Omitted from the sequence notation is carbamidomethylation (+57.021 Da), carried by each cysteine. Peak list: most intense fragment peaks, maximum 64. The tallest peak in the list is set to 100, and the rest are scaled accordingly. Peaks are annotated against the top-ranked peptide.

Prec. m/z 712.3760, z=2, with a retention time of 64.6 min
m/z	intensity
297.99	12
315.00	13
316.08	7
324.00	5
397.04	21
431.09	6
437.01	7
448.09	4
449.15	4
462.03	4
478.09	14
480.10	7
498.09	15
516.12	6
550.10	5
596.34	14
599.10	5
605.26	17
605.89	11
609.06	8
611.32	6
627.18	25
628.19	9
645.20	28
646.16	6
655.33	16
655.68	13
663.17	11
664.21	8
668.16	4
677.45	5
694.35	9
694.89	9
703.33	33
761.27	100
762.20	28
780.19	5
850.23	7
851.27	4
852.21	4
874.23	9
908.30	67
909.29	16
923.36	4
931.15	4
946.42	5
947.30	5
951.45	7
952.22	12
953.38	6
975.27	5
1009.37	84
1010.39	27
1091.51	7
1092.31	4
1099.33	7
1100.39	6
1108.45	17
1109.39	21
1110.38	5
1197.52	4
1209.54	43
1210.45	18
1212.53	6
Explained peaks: y3 +PAK 315.00; y4 +Y 478.09; y6 +AD 664.21; y7 +P 761.27; y8 +F 908.30; y9 +T 1009.37; y10 +V 1108.45; y11 +T 1209.54; y11++ 605.26; b3 +TIT 316.08; b5 +VT 516.12; b6 +F 663.17; b9 +PAD 946.42; b10 +Y 1109.39; y11-H2O++ 596.34; b4-H2O 397.04; b5-H2O 498.09; b6-H2O 645.20; b3-H2O or y3-NH3 297.99; p-H2O++ 703.33; y7 M+1 762.20; y8 M+1 909.29; y9 M+1 1010.39; b10 M+1 1110.38; y11 M+1 1210.45
Hits:
1. TITVTFPADYPAK - 99%
Modified residues: none
Molecular formula: C67H102N14O20
Backbone bonds with an ion: 8 of 12
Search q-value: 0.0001
Order not shown by the fragments: T1-I2, A8-D9, P11-K13

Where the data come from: Species: Rhizobium cf. leguminosarum. The study examines how Rhizobium leguminosarum metabolises sulfoquinovose by comparing whole-cell proteomes of cultures grown with and without sulfoquinovose. Five biological replicates per growth condition were analysed by label-free quantification. The sample: material: whole cell lysate; treatment: sulfoquinovose. For digestion, trypsin was used. Instrument and fragmentation method: LTQ Orbitrap Elite, CID. Fragment tolerance: 0.5 m/z.